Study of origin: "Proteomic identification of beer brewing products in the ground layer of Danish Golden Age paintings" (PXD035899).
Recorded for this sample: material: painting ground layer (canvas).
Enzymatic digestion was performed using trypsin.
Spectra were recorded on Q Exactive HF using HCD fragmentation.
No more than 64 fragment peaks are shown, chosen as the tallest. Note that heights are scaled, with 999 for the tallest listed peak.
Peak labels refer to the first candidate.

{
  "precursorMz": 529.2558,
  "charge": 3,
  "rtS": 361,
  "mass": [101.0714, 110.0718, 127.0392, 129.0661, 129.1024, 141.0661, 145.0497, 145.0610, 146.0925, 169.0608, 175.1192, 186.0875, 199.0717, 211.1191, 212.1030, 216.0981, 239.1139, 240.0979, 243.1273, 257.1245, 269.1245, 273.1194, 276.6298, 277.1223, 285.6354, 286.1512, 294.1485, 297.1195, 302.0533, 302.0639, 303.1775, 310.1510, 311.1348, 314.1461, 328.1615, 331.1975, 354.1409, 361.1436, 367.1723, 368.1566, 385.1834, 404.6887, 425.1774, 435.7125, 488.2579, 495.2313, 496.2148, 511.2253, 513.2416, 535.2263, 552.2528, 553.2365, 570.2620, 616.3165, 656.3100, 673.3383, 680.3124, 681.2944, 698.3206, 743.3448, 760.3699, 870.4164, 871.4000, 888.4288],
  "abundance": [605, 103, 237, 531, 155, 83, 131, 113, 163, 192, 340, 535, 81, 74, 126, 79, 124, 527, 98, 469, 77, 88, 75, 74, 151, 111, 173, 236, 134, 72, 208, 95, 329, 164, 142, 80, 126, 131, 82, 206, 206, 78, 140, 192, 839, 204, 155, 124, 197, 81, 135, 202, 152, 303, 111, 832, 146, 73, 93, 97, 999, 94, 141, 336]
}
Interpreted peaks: 101.0714 -> a1, 129.0661 -> internal AG, 145.0610 -> internal SG, 175.1192 -> y1, 186.0875 -> internal GQ, 216.0981 -> internal QS, 239.1139 -> b2-H2O, 240.0979 -> b2-NH3, 257.1245 -> b2, 273.1194 -> internal QSG, 286.1512 -> y2-NH3, 303.1775 -> y2, 310.1510 -> b3-H2O, 311.1348 -> b3-NH3, 314.1461 -> internal QGQ, 328.1615 -> b3, 367.1723 -> b4-H2O, 368.1566 -> b4-NH3, 385.1834 -> b4, 435.7125 -> y8-H2O 2+, 488.2579 -> y4, 495.2313 -> b5-H2O, 496.2148 -> b5-NH3, 513.2416 -> b5, 552.2528 -> b6-H2O, 553.2365 -> b6-NH3, 570.2620 -> b6, 616.3165 -> y5, 656.3100 -> y6-NH3, 673.3383 -> y6, 680.3124 -> b7-H2O, 681.2944 -> b7-NH3, 698.3206 -> b7, 743.3448 -> y7-NH3, 760.3699 -> y7, 870.4164 -> y8-H2O, 871.4000 -> y8-NH3, 888.4288 -> y8
Sequence: QQAGQGQQSGQGQQR
Assignment confidence: 99%
Molecular formula: C60H100N26O25
Theoretical neutral mass: 1584.7353 Da
Mass error: +6.5 ppm
Intensity explained: 76%
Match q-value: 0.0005
Neutral mass: 1584.746 Da